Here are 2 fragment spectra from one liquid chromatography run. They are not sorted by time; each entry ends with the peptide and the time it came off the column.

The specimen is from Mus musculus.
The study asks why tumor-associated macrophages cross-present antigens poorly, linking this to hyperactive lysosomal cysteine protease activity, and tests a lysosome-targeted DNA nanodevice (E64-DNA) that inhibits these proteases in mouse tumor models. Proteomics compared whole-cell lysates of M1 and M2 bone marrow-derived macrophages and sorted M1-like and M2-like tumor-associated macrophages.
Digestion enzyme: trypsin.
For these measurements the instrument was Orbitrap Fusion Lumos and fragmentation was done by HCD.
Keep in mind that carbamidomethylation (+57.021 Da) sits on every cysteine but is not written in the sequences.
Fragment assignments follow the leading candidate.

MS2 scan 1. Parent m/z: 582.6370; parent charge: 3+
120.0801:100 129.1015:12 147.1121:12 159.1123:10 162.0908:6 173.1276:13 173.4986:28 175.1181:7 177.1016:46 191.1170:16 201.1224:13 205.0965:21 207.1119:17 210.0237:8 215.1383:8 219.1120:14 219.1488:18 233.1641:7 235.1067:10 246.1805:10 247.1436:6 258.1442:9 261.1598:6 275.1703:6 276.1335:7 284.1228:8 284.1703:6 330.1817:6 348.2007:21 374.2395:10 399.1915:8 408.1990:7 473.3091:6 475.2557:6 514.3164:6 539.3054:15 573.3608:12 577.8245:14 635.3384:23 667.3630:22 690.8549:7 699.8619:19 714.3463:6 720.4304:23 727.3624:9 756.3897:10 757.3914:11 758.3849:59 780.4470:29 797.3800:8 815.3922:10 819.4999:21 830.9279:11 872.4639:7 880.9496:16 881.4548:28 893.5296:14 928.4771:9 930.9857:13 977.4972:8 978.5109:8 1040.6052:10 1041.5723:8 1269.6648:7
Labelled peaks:
immonium F: 120.0801
y1: 175.1181
a2: 207.1119
b2: 235.1067
b3-H2O: 330.1817
y4: 539.3054
y9²⁺: 577.8245
y10²⁺: 635.3384
y5: 667.3630
y11-H2O²⁺: 690.8549
y11²⁺: 699.8619
y12²⁺: 756.3897
y6: 780.4470
y7: 893.5296
y8: 1040.6052
y10: 1269.6648
Match: FSLEN(deam)NFLLQHNIR (confidence 0.90); else FSLENN(deam)FLLQHNIR (confidence 0.05)
Positional isomers that this scan does not fully resolve.
RT (min): 133.3

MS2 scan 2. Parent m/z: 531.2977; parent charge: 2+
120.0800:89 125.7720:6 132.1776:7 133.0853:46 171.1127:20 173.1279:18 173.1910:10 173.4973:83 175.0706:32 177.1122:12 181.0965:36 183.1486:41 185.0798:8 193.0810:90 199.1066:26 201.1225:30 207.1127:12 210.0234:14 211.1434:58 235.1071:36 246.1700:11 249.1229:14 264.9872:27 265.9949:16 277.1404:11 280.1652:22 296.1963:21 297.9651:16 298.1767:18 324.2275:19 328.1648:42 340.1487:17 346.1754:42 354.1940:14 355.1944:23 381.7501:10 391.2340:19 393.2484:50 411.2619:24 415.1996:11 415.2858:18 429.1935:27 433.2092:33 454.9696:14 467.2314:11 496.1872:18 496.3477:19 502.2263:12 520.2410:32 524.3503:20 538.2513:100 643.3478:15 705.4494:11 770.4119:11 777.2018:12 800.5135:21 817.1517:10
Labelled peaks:
immonium F: 120.0800
a2: 173.1279
y2-H2O: 175.0706
y2: 193.0810
b2: 201.1225
internal SLP-H2O: 280.1652
b3-H2O: 296.1963
internal SLP: 298.1767
internal LPL: 324.2275
internal PTF-H2O: 328.1648
y3: 340.1487
internal PTF: 346.1754
b4-H2O: 393.2484
b4: 411.2619
internal PTFS: 433.2092
a5: 496.3477
y5-H2O: 520.2410
b5: 524.3503
y5: 538.2513
internal PLPTFS: 643.3478
Match: ISLPLPTFSS (confidence 0.95)
RT (min): 169.4